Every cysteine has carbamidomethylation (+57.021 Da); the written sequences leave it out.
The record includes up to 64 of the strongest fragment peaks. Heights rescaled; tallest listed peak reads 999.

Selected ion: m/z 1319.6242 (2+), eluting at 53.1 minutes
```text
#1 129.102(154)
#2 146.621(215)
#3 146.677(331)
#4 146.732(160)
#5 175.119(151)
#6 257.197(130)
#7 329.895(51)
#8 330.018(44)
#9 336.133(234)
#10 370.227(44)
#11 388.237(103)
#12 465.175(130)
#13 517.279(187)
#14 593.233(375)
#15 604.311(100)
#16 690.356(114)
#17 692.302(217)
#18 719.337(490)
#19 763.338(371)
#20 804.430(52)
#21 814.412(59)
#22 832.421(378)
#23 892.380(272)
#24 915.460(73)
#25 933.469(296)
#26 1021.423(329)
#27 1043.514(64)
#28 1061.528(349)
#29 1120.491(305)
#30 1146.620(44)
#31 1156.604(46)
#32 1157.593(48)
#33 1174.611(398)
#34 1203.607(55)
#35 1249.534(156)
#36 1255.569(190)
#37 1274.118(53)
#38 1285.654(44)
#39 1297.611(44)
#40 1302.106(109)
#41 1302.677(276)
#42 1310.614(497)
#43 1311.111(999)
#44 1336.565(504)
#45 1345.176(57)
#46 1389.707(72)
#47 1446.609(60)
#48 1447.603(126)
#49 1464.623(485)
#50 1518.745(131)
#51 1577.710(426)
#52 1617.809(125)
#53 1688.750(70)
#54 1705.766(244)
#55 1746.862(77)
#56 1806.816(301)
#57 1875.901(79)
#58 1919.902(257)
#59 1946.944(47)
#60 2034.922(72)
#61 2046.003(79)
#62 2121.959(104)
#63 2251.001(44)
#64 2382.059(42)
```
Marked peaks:
m/z 175.119: y1
m/z 257.197: b2
m/z 370.227: b3-H2O
m/z 388.237: b3
m/z 517.279: b4
m/z 593.233: y4
m/z 604.311: b5
m/z 692.302: y5
m/z 719.337: b6
m/z 763.338: y6
m/z 804.430: a7
m/z 814.412: b7-H2O
m/z 832.421: b7
m/z 892.380: y7
m/z 915.460: b8-H2O
m/z 933.469: b8
m/z 1021.423: y8
m/z 1043.514: b9-H2O
m/z 1061.528: b9
m/z 1120.491: y9
m/z 1146.620: a10
m/z 1156.604: b10-H2O
m/z 1157.593: b10-NH3
m/z 1174.611: b10
m/z 1249.534: y10
m/z 1255.569: y21^2
m/z 1285.654: b11-NH3
m/z 1302.677: b11
m/z 1310.614: precursor-H2O^2
m/z 1311.111: precursor-NH3^2
m/z 1336.565: y11
m/z 1389.707: b12
m/z 1446.609: y12-H2O
m/z 1447.603: y12-NH3
m/z 1464.623: y12
m/z 1518.745: b13
m/z 1577.710: y13
m/z 1617.809: b14
m/z 1688.750: y14-NH3
m/z 1705.766: y14
m/z 1746.862: b15
m/z 1806.816: y15
m/z 1875.901: b16
m/z 1919.902: y16
m/z 1946.944: b17
m/z 2034.922: y17
m/z 2046.003: b18
m/z 2121.959: y18
m/z 2251.001: y19
m/z 2382.059: y20
Best match: KKMESDLTQLQSEVEEAVQ(+0.98)ECR - 90%
Mass error: +2.9 ppm; Intensity explained: 86%; Source protein: Myosin-6 (MYH6, P13533); Residues: 1730-1751; Precursor neutral mass: 2637.234 Da; Order not shown by the fragments: Q19-C21

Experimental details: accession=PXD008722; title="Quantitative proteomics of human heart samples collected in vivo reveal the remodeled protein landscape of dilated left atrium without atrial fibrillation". In terms of species, the sample is from Homo sapiens. Protein cleavage by trypsin. MS2 spectra: HCD, acquired on Q Exactive.